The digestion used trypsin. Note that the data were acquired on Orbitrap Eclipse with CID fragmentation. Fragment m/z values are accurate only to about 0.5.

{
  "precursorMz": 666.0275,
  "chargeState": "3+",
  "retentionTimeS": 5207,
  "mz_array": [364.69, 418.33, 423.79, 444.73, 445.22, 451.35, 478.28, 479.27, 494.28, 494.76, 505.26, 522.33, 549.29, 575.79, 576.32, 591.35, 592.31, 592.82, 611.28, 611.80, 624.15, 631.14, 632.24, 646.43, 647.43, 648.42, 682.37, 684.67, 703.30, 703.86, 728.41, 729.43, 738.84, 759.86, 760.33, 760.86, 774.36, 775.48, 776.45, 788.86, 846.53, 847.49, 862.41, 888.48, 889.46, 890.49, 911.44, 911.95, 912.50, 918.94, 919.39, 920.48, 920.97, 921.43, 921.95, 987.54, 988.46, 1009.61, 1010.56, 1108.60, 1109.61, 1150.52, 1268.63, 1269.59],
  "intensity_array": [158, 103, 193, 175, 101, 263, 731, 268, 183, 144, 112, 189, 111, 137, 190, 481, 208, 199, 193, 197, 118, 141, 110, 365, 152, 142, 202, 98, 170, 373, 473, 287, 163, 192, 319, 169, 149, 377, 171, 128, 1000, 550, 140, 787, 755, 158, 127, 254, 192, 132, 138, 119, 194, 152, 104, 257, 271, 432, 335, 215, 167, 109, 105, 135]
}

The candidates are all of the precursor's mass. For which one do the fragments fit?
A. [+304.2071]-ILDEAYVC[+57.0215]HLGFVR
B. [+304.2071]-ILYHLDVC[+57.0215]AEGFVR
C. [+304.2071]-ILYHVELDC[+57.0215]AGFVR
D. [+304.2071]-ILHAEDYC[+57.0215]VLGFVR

[+304.2071]-ILDEAYVC[+57.0215]HLGFVR, labeled A.

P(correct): 0.99
What each peak is: 846.53 [b5], 888.48 [y7], 478.28 [y4], 847.49 [b5 M+1], 591.35 [y5], 728.41 [y6], 1009.61 [b6], 775.48 [b4], 646.43 [b3], 1010.56 [b6 M+1], 760.33 [b10++], 729.43 [y6 M+1], 479.27 [y4 M+1], 987.54 [y8], 1108.60 [b7], 592.31 [y5 M+1], 611.80 [y10++], 494.28 [y8++], 444.73 [y7++], 776.45 [b4 M+1], 703.30 [b9++], 1109.61 [b7 M+1], 647.43 [b3 M+1], 575.79 [y9++], 911.44 [b13++], 1150.52 [y9], 1268.63 [b8], 418.33 [b1]